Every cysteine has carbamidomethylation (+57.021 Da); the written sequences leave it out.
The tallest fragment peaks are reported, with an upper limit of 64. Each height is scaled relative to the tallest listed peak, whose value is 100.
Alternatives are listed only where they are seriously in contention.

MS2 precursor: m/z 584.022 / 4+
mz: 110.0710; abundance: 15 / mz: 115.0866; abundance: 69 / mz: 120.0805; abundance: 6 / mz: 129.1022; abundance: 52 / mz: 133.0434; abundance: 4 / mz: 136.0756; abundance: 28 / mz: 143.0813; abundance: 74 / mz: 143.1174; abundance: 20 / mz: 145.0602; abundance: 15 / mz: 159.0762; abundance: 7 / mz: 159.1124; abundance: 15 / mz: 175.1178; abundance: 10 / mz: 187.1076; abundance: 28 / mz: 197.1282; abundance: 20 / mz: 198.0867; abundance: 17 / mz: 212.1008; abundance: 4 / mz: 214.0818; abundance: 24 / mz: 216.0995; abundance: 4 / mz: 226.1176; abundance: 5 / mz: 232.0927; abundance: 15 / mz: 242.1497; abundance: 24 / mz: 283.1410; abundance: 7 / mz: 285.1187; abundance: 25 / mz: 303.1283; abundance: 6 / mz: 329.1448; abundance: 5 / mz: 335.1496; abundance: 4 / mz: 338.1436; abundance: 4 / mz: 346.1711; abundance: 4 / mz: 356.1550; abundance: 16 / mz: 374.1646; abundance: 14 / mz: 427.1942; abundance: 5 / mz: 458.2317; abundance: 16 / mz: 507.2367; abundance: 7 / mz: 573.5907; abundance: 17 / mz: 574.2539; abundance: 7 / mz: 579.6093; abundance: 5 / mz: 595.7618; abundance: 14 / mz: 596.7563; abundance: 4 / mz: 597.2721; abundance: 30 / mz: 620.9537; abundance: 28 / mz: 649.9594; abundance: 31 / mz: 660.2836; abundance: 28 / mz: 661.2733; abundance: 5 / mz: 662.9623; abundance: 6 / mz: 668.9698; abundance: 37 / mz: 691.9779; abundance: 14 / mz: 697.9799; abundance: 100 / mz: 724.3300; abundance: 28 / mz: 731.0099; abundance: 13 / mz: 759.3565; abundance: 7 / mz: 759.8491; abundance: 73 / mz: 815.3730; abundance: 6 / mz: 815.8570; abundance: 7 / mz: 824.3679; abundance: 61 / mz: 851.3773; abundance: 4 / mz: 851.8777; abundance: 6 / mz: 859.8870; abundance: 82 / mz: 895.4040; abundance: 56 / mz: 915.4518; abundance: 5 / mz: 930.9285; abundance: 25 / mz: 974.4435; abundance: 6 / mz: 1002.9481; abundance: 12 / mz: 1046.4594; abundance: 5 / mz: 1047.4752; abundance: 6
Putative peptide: AAVSGSAAAEAKECDRPCVNGGR
Chance of being right: 0.99
Also possible: none
Modified residues: only the fixed ones
Calculated mass: 2332.0648 Da
Matched intensity: 78%
Backbone bonds with an ion: 15 of 22
Source protein: Attractin (ATRN, O75882)
Position in protein: 88-110
Species: Homo sapiens
Measured neutral mass: 2332.059 Da
Order not fixed by the main ion series: C14-D15, P17-G22
Fragment matches:
ion	m/z
a(2)	115.0866
C(cam) immonium	133.0434
b(2)	143.0813
internal SG	145.0602
internal SA	159.0762
internal VS-CO	159.1124
y(1)	175.1178
internal VS	187.1076
internal GSA-H2O	198.0867
internal SGS-H2O	214.0818
internal GSA	216.0995
internal SGS	232.0927
b(3)	242.1497
internal SGSA	303.1283
y(8)++	458.2317
y(9)-NH3++	507.2367
y(15)+++	573.5907
y(10)++	595.7618
y(16)+++	597.2721
y(17)+++	620.9537
y(18)+++	649.9594
y(11)++	660.2836
y(19)+++	668.9698
y(20)+++	697.9799
y(12)++	724.3300
y(21)+++	731.0099
y(7)	759.3565
y(13)++	759.8491
y(14)-H2O++	815.3730
y(14)-NH3++	815.8570
y(14)++	824.3679
y(15)-NH3++	851.3773
y(15)-NH3++ isotope	851.8777
y(15)++	859.8870
y(16)++	895.4040
y(8)	915.4518
y(17)++	930.9285
y(18)++	974.4435
y(19)++	1002.9481
y(20)++	1046.4594

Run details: Organism: Homo sapiens. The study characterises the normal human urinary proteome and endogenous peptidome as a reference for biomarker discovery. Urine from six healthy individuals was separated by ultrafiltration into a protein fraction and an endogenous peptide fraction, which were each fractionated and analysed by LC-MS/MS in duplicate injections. Recorded for this sample: material: urine; clinical group: healthy; extract: protein fraction (ultrafiltration retentate, digested); fraction: fraction 7-9; method: LC-MS/MS, Q Exactive. How were the ions fragmented? By HCD.